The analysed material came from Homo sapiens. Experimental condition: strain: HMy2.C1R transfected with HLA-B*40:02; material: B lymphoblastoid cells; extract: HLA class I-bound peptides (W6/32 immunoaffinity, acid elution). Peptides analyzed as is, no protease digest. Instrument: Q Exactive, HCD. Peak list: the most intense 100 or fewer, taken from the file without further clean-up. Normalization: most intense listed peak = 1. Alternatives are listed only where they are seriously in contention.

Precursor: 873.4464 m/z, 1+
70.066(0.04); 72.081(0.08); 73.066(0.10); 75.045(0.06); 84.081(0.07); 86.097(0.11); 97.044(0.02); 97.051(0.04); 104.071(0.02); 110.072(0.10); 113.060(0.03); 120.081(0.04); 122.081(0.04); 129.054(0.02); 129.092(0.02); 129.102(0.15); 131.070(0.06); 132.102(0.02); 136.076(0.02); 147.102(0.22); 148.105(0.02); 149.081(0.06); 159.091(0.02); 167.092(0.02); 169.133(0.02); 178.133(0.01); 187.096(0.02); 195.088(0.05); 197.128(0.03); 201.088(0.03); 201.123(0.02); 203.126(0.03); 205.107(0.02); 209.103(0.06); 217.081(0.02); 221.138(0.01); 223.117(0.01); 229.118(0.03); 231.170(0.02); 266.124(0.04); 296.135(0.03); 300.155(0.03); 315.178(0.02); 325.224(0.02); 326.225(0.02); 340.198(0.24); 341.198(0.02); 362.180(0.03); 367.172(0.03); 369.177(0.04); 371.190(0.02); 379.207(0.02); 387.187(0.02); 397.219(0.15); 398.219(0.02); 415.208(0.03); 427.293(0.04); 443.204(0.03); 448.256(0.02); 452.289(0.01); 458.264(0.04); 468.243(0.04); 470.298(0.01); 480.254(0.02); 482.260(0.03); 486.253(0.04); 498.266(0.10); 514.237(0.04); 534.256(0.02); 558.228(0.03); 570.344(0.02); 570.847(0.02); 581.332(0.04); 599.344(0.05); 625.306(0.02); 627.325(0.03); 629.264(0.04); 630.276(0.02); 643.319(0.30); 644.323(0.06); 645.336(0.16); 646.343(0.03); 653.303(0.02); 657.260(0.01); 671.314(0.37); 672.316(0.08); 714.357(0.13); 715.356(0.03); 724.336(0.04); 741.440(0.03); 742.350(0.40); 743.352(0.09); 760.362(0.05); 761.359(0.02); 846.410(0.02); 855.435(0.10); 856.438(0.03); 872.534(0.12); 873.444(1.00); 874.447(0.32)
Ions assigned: 86.097 -> imm(L/I), 110.072 -> imm(H), 120.081 -> imm(F), 132.102 -> y1, 167.092 -> internal GH-CO, 195.088 -> internal GH, 201.123 -> a2, 209.103 -> internal HA, 229.118 -> b2, 266.124 -> internal GHA, 296.135 -> internal TGH, 340.198 -> y3, 341.198 -> y3 13C, 367.172 -> internal TGHA, 379.207 -> y4-H2O, 397.219 -> y4, 398.219 -> y4 13C, 443.204 -> internal FTGH, 480.254 -> y5-H2O, 498.266 -> y5, 534.256 -> b5, 627.325 -> y6-H2O, 643.319 -> a6, 644.323 -> a6 13C, 645.336 -> y6, 646.343 -> y6 13C, 653.303 -> b6-H2O, 671.314 -> b6, 672.316 -> b6 13C, 714.357 -> a7, 715.356 -> a7 13C, 724.336 -> b7-H2O, 742.350 -> b7, 743.352 -> b7 13C, 760.362 -> y7, 761.359 -> y7 13C, 855.435 -> precursor-H2O, 856.438 -> precursor-H2O 13C, 873.444 -> precursor, 874.447 -> precursor 13C
Best candidate: IDFTGHAL - almost certain, 99%
Chemical formula: C40H60N10O12
Precursor error: -0.1 ppm
Intensity explained: 66%
Precursor neutral mass: 872.439 Da
Order not fixed by the main ion series: none